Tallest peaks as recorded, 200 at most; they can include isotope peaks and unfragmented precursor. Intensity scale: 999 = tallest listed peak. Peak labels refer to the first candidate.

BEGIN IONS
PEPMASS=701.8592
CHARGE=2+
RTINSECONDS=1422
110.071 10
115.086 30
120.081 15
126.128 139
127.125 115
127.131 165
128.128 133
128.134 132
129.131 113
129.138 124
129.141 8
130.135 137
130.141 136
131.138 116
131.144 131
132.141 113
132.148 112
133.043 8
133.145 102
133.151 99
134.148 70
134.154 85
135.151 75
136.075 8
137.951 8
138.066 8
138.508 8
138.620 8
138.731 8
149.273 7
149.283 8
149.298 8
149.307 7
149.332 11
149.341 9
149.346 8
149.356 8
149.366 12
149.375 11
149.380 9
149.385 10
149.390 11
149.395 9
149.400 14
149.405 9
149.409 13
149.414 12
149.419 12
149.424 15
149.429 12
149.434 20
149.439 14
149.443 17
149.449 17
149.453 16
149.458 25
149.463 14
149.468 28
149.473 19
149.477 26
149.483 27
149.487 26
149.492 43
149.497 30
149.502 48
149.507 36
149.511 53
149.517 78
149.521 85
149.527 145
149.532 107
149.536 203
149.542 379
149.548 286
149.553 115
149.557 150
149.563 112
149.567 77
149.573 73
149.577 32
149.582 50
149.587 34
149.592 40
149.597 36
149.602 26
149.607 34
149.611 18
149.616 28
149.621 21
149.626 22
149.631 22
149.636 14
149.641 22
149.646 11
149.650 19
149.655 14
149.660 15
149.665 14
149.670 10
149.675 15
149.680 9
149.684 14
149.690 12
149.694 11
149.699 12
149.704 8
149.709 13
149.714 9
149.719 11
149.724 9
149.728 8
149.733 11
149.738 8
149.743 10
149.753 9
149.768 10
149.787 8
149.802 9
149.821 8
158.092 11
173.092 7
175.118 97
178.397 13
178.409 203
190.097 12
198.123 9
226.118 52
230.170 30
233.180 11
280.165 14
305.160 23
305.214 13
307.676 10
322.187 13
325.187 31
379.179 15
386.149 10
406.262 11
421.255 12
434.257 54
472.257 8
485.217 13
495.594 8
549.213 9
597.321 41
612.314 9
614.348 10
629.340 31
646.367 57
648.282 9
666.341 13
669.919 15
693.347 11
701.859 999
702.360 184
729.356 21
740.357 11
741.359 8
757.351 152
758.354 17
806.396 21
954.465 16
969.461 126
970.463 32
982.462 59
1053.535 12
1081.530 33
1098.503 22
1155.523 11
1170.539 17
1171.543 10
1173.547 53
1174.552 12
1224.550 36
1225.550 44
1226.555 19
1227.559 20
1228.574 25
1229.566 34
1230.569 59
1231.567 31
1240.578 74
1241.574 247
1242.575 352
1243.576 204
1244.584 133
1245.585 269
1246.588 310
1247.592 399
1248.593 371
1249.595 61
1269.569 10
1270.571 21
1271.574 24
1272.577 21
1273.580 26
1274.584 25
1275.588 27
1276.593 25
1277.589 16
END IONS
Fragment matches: 175.12: y1, 322.19: y2, 421.26: y3, 646.37: y5, 806.40: y6, 969.46: y7, 434.26: b1, 597.32: b2, 757.35: b3, 982.46: b5, 1081.53: b6, 158.09: y1-NH3, 305.16: y2-NH3, 629.34: y5-NH3, 406.26: a1, 729.36: a3, 954.47: a5, 1053.54: a6, 693.35: precursor-NH3++, 701.86: precursor++, 120.08: imm F, 133.04: imm C(cam), 136.08: imm Y, 305.21: intact tag, 126.13: reporter ion, 127.13: reporter ion, 127.13: reporter ion, 128.13: reporter ion, 128.13: reporter ion, 129.13: reporter ion, 129.14: reporter ion, 129.14: reporter ion, 130.14: reporter ion, 130.14: reporter ion, 131.14: reporter ion, 131.14: reporter ion, 132.14: reporter ion, 132.15: reporter ion, 133.15: reporter ion, 133.15: reporter ion, 134.15: reporter ion, 134.15: reporter ion, 135.15: reporter ion, 702.36: precursor++ isotope, 758.35: b3 isotope, 970.46: y7 isotope
Proposed sequence: (tmtpro)-EYC(cam)PQVFR
Conf.: fairly high, 90%
Molecular formula: C57[13C]7H96N14[15N]2O17S | Calculated monoisotopic mass: 1401.7036 Da | Cleavages seen: 6 of 7 | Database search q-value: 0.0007 | Species: Homo sapiens | Observed mass: 1401.704 Da

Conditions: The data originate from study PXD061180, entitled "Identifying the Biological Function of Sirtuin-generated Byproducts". Organism(s): Homo sapiens. Experimental condition: strain: HCT116; material: cell lysate; extract: soluble fraction after 48-58 °C heat gradient; multiplexed treatments: water control, O-acetyl-ADP-ribose, ADP-ribose, nicotinamide, NAD, AMP (1 mM each). Peptides were produced with trypsin as the protease. The peptide ions were fragmented by HCD; the mass spectrometer was Orbitrap Fusion Lumos.